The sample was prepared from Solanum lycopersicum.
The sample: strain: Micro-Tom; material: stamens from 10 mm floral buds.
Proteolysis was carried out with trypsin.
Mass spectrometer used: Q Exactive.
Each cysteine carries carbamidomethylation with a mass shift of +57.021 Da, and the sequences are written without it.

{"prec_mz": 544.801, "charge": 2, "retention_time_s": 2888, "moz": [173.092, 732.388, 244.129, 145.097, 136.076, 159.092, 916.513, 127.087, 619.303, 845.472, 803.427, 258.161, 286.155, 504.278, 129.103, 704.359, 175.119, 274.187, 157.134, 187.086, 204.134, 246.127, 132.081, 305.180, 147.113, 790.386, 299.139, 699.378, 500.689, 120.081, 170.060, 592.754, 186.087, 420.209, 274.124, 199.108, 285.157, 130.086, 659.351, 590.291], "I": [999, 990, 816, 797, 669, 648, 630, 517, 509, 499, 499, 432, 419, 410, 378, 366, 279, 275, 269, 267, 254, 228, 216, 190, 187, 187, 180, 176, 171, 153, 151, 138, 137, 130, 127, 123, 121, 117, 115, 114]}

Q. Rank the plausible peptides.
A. TAAIIDTEVR (almost certain, 99%)

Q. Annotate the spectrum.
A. 175.119 = y1; 274.187 = y2; 504.278 = y4; 619.303 = y5; 732.388 = y6; 845.472 = y7; 916.513 = y8; 173.092 = b2; 244.129 = b3; 145.097 = a2

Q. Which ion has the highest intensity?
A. You are looking at b2 at m/z 173.092, which corresponds to the first 2 residues (TA), charge 1+.

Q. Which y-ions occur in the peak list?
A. y1, y2, y4, y5, y6, y7 and y8.

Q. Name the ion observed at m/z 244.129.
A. It is b3 at m/z 244.129: the first 3 residues (TAA), charge 1+.